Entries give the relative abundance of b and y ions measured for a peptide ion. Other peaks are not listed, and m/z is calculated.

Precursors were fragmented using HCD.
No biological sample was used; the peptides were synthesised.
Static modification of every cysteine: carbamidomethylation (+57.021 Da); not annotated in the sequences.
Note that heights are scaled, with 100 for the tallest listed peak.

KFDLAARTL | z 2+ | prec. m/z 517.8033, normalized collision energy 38
-----
759.436;100 [y7]
906.504;94 [y8]
644.409;77 [y6]
531.325;45 [y5]
460.288;13 [y4]
646.356;12 [b6]
276.171;7 [b2]
391.198;7 [b3]
233.150;4 [y2]
389.251;4 [y3]
401.732;2 [b7^2+]
132.102;1 [y1]
504.282;1 [b4]
-----

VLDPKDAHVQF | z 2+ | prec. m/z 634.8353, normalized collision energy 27
-----
471.246;100 [y8^2+]
941.484;86 [y8]
552.296;85 [b10^2+]
166.086;54 [y1]
975.526;49 [b9]
1056.511;41 [y9]
328.187;38 [b3]
294.145;34 [y2]
438.732;34 [b8^2+]
528.759;31 [y9^2+]
213.160;29 [b2]
876.457;27 [b8]
585.301;22 [y10^2+]
488.267;19 [b9^2+]
668.361;13 [b6]
393.213;12 [y3]
601.309;12 [y5]
-----

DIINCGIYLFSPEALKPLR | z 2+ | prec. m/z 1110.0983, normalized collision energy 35
-----
385.256;100 [y3]
1157.668;82 [y10]
1010.599;80 [y9]
923.567;73 [y8]
229.118;66 [b2]
1270.752;46 [y11]
1433.815;46 [y12]
342.202;31 [b3]
673.297;30 [b6]
513.351;29 [y4]
697.472;25 [y6]
175.119;24 [y1]
456.245;21 [b4]
616.276;19 [b5]
786.381;17 [b7]
626.435;11 [y5]
939.501;10 [y16^2+]
949.445;10 [b8]
882.479;6 [y15^2+]
996.043;5 [y17^2+]
1603.921;5 [y14]
717.411;4 [y12^2+]
826.515;3 [y7]
1062.529;3 [b9]
1546.899;3 [y13]
288.203;2 [y2]
505.803;2 [y9^2+]
635.880;2 [y11^2+]
802.464;2 [y14^2+]
1052.585;2 [y18^2+]
-----

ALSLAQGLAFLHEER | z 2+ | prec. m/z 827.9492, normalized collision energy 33
-----
1071.558;100 [y9]
901.453;62 [y7]
272.160;60 [b3]
1199.617;60 [y10]
1270.654;54 [y11]
830.416;36 [y6]
570.263;34 [y4]
185.128;29 [b2]
683.347;24 [y5]
304.162;20 [y2]
1014.537;19 [y8]
433.204;17 [y3]
175.119;15 [y1]
635.831;15 [y11^2+]
735.889;14 [y13^2+]
1470.770;12 [y13]
456.282;11 [b5]
385.245;10 [b4]
600.312;8 [y10^2+]
692.373;7 [y12^2+]
1383.738;7 [y12]
641.362;6 [b7]
536.283;4 [y9^2+]
451.230;2 [y7^2+]
584.340;2 [b6]
754.446;2 [b8]
825.483;2 [b9]
1222.694;2 [b12]
1351.737;2 [b13]
792.431;1 [y14^2+]
972.551;1 [b10]
1480.779;1 [b14]
-----

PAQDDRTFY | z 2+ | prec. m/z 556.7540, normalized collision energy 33
-----
1015.448;100 [y8]
944.411;72 [y7]
701.325;38 [y5]
816.352;38 [y6]
169.097;30 [b2]
182.081;18 [y1]
586.298;14 [y4]
297.156;8 [b3]
392.683;5 [b7^2+]
931.427;5 [b8]
412.183;4 [b4]
329.150;3 [y2]
466.217;3 [b8^2+]
430.197;2 [y3]
472.709;2 [y7^2+]
683.311;2 [b6]
527.210;1 [b5]
-----

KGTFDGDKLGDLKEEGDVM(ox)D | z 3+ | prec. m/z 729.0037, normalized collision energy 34
-----
281.080;100 [y2]
721.315;34 [b7]
903.431;31 [b17^2+]
549.267;27 [b5]
849.410;18 [b8]
186.124;16 [b2]
567.775;16 [b11^2+]
952.965;16 [b18^2+]
688.364;13 [b13^2+]
380.149;10 [y3]
134.045;9 [y1]
481.751;9 [b9^2+]
624.317;9 [b12^2+]
752.886;9 [b14^2+]
817.407;9 [b15^2+]
1134.543;9 [b11]
287.171;8 [b3]
434.240;8 [b4]
845.918;6 [b16^2+]
510.261;5 [b10^2+]
962.494;5 [b9]
1247.627;5 [b12]
606.288;4 [b6]
1026.483;4 [b19^2+]
1019.516;1 [b10]
1051.461;1 [y9]
-----

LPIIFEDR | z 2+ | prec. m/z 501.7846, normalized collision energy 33
-----
679.341;100 [y5]
792.425;57 [y6]
566.257;48 [y4]
211.144;46 [b2]
445.243;42 [y7^2+]
889.478;24 [y7]
324.228;14 [b3]
175.119;13 [y1]
290.146;11 [y2]
419.188;7 [y3]
437.312;1 [b4]
-----

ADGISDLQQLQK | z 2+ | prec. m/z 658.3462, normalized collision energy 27
-----
959.516;100 [y8]
244.093;32 [b3]
872.484;19 [y7]
644.373;13 [y5]
757.457;13 [y6]
357.177;11 [b4]
516.314;11 [y4]
147.113;9 [y1]
388.255;9 [y3]
275.171;8 [y2]
187.071;7 [b2]
1129.621;6 [y10]
444.209;4 [b5]
536.803;3 [y9^2+]
559.236;3 [b6]
565.314;3 [y10^2+]
480.261;2 [y8^2+]
672.320;2 [b7]
800.378;2 [b8]
928.437;2 [b9]
1041.521;2 [b10]
1072.600;2 [y9]
1169.580;1 [b11]
-----

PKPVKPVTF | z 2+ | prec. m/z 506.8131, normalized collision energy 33
-----
267.134;100 [y2]
166.086;77 [y1]
746.492;76 [b7]
550.371;53 [b5]
324.216;26 [b6^2+]
373.750;21 [b7^2+]
422.276;20 [b4]
847.540;20 [b8]
226.155;19 [b2]
424.274;18 [b8^2+]
463.255;13 [y4]
787.471;4 [y7]
647.424;3 [b6]
323.208;2 [b3]
-----

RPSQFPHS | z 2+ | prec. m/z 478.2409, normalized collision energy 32
-----
616.320;100 [b5]
469.252;65 [b4]
425.720;21 [b7^2+]
340.162;12 [y3]
243.109;11 [y2]
713.373;11 [b6]
308.664;8 [b5^2+]
357.190;7 [b6^2+]
799.373;4 [y7]
-----

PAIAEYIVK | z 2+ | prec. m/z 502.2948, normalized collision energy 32
-----
169.097;100 [b2]
835.492;53 [y7]
722.408;45 [y6]
906.529;44 [y8]
147.113;27 [y1]
246.181;23 [y2]
645.324;20 [b6]
282.181;18 [b3]
522.329;13 [y4]
651.371;11 [y5]
359.265;10 [y3]
482.261;10 [b5]
353.218;7 [b4]
758.408;5 [b7]
418.250;1 [y7^2+]
-----

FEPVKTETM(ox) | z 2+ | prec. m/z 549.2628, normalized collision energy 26
-----
411.207;100 [y7^2+]
821.407;73 [y7]
277.118;28 [b2]
166.053;8 [y1]
625.286;7 [y5]
724.355;4 [y6]
267.101;3 [y2]
932.472;2 [b8]
497.191;1 [y4]
-----

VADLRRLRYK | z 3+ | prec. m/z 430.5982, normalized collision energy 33
-----
147.113;100 [y1]
502.827;87 [y7^2+]
595.859;84 [y9^2+]
560.341;55 [y8^2+]
171.113;39 [b2]
572.341;39 [b9^2+]
490.809;29 [b8^2+]
286.140;16 [b3]
356.217;16 [b6^2+]
310.176;10 [y2]
368.235;10 [y5^2+]
466.277;10 [y3]
446.285;6 [y6^2+]
-----

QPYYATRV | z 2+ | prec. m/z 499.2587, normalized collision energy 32
-----
446.272;100 [y4]
440.719;97 [b7^2+]
772.399;75 [y6]
609.336;63 [y5]
375.235;28 [y3]
274.187;6 [y2]
869.452;4 [y7]
435.229;3 [y7^2+]
118.086;2 [y1]
305.171;2 [y5^2+]
226.119;1 [b2]
386.703;1 [y6^2+]
-----